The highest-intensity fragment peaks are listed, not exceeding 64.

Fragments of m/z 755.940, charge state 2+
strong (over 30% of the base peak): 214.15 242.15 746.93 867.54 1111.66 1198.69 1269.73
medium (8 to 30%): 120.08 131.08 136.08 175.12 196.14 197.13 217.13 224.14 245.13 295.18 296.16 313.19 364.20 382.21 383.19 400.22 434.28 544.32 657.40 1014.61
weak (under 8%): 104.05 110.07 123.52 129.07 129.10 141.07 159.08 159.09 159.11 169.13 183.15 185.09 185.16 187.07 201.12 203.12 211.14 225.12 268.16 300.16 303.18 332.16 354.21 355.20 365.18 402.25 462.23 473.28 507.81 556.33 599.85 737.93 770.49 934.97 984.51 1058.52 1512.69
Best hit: QLASPFPLLAAVGAR
Chance of being right: 99%
Not ruled out: -
Mods: none
Molecular formula: C70H115N19O18
Calculated monoisotopic mass: 1509.8667 Da
Protein match: Luciferase family protein (Pden_0326, A1AYU6)
Protein's organism: Paracoccus denitrificans
Observed mass: 1509.865 Da
Order taken from the database: Q1-L2, G13-A14
Fragment matches: 175.12 y1 +R, 303.18 y3 +GA, 402.25 y4 +V, 473.28 y5 +A, 544.32 y6 +A, 657.40 y7 +L, 770.49 y8 +L, 867.54 y9 +P, 434.28 y9^2+, 1014.61 y10 +F, 507.81 y10^2+, 1111.66 y11 +P, 556.33 y11^2+, 1198.69 y12 +S, 599.85 y12^2+, 1269.73 y13 +A, 242.15 b2 +QL, 313.19 b3 +A, 400.22 b4 +S, 224.14 b2-18, 225.12 b2-17, 295.18 b3-18, 296.16 b3-17, 382.21 b4-18, 383.19 b4-17, 214.15 a2, 746.93 precursor-18^2+, 129.07 GA internal, 131.08 AS-28 internal, 141.07 AS-18 internal, 159.08 AS internal, 183.15 PL-28 internal, 185.09 SP internal, 211.14 PL internal, 217.13 PF-28 internal, 245.13 PF internal, 332.16 SPF internal, 120.08 immonium F

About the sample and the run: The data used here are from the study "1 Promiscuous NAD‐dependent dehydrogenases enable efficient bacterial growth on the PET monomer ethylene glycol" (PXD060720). Source organism: Paracoccus denitrificans SD1. Recorded for this sample: material: cells. Proteins were proteolysed with trypsin. Setup: Orbitrap Exploris 480, HCD.